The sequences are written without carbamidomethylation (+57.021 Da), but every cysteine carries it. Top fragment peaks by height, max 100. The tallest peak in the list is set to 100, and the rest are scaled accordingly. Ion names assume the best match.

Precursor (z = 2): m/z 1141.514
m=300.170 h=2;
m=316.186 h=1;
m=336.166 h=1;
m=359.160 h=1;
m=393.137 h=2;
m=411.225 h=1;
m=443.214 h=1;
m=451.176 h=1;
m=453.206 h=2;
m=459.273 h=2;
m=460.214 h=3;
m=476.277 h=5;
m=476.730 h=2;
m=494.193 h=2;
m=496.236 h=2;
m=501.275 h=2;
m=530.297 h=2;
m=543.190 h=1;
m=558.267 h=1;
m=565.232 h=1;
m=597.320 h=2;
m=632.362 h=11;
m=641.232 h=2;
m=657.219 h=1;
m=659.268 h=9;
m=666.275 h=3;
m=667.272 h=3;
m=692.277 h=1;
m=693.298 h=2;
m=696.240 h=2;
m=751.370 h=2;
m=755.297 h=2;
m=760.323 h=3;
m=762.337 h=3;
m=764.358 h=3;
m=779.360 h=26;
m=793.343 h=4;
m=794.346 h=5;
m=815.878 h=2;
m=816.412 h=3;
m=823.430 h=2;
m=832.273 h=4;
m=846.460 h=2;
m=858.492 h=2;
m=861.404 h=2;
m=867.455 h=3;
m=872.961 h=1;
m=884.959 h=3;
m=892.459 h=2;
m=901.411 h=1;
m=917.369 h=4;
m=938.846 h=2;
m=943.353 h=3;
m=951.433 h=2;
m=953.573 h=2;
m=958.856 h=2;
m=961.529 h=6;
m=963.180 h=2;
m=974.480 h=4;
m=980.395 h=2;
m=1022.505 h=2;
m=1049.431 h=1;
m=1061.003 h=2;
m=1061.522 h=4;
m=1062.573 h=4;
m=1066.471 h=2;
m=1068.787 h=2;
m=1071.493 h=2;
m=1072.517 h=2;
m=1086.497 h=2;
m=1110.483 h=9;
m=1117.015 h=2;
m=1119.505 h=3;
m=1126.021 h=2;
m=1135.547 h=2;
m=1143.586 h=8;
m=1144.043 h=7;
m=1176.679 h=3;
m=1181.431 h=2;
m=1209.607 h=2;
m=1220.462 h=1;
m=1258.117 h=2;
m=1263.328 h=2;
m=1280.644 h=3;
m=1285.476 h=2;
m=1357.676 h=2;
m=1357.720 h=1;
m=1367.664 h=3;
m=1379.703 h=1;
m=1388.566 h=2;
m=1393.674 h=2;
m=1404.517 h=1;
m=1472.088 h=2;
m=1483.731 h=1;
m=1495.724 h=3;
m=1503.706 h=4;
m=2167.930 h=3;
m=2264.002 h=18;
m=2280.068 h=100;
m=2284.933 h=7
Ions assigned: {"476.28": "y4", "632.36": "y6 +GV", "961.53": "y9 +SEI", "1062.57": "y10 +T", "300.17": "b2 +IW", "659.27": "b5 +DED", "917.37": "b7 +EE", "1220.46": "b10 +STD"}
Sequence: IWDEDEESTDTSEIGVETVK
P(correct): 90%
Mods: none; Molecular formula: C96H148N22O42; Calculated mass: 2281.0121 Da; Bond coverage: 7 of 19; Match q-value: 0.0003; Protein match: Armadillo repeat-containing X-linked protein 1 (ARMCX1, Q9P291); Residues: 37-56; Species: Homo sapiens; Precursor neutral mass: 2281.013 Da

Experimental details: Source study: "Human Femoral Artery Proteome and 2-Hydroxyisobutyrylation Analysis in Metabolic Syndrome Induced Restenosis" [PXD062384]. Sample from Homo sapiens. For digestion, trypsin was used. Which instrument? timsTOF Pro. Charge deconvolution was applied to those fragments whose charge was readable.